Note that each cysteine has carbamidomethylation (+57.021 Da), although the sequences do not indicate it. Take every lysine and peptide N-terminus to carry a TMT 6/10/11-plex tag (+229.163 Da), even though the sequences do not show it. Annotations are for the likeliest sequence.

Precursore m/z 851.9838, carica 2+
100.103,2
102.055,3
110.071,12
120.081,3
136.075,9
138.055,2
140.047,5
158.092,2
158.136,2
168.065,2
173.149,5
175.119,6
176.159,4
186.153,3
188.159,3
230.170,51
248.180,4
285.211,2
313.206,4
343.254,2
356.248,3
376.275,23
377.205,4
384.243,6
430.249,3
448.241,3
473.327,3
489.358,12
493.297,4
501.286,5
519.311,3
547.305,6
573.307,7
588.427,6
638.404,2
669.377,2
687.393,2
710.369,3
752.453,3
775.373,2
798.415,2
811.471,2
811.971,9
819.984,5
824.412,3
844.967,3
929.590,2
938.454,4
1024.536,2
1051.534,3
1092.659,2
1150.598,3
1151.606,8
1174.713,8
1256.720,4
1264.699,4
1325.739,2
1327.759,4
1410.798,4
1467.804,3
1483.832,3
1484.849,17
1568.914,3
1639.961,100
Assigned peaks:
376.275 → y1
489.358 → y2
588.427 → y3
929.590 → y6
1092.659 → y7
377.205 → b1
448.241 → b2
384.243 → b2-CH4SO
547.305 → b3-CH4SO
710.369 → b4-CH4SO
824.412 → b5-CH4SO
938.454 → b6-CH4SO
1051.534 → b7-CH4SO
819.984 → precursor-CH4SO++
136.075 → imm(Y)
230.170 → intact tag
Peptide candidates:
1. M[+15.9949]AYYNNLVLK (90%)
PTMs: oxidation on M1
Molecular formula: C73[13C]8H129N15[15N]2O20S
Calculated monoisotopic mass: 1701.9530 Da
Explained intensity: 33%
Bond coverage: 7 of 9
From protein: Vitellogenin (NEMVEDRAFT_v1g205229, A7S177)
Protein's organism: Nematostella vectensis
Measured neutral mass: 1701.953 Da

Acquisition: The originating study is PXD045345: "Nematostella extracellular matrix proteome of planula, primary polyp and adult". Biological source: Nematostella vectensis. Conditions of this sample: material: decellularized mesoglea (extracellular matrix). Protein digestion was performed with trypsin. Recorded on Q Exactive.